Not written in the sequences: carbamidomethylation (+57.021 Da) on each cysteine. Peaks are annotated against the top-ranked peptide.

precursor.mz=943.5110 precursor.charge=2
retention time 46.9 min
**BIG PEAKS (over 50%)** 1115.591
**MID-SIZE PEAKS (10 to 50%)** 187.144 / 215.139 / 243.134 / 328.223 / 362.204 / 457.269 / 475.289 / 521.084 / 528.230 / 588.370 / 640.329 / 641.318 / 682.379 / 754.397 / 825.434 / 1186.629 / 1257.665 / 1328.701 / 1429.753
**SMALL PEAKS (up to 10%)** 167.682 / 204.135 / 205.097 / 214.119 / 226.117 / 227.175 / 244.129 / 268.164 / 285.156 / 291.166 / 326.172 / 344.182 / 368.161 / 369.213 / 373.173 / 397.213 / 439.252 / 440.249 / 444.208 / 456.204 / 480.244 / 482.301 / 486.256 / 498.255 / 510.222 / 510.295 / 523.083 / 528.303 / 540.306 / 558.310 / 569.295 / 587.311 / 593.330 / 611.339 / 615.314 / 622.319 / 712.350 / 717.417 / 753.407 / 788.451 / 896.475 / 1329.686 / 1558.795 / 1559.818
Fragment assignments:
a2: 187.144
y2: 204.135
internal AAA: 214.119
b2: 215.139
internal TAA-H2O: 226.117
internal II: 227.175
internal IE: 243.134
internal TAA: 244.129
y3: 291.166
internal IET-H2O: 326.172
b3: 328.223
internal IET: 344.182
y4: 362.204
internal ETAA: 373.173
b4-H2O: 439.252
b4: 457.269
y5: 475.289
internal PTEAE: 528.230
b5-H2O: 540.306
b5: 558.310
y6: 588.370
b6-H2O: 611.339
internal PTEAEI: 641.318
b7-H2O: 682.379
y7: 717.417
b8-H2O: 753.407
y8: 788.451
y11: 1115.591
y12: 1186.629
y13: 1257.665
y14: 1328.701
y15: 1429.753
y16: 1558.795
Ranked matches:
- TIIETAAAPTEAEIIASGK 99%
Formula: C82H140N20O30
Matched intensity: 72%
Cleavages seen: 14 of 18
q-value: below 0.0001
Measured neutral mass: 1885.007 Da
Residues whose order the peaks leave open: T1-I2, P9-E11, G18-K19

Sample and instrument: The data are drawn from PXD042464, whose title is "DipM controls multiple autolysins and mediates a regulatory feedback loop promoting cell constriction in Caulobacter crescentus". Species sampled: Caulobacter vibrioides. Digestion: trypsin. MS/MS on Q Exactive Plus, fragmentation by HCD.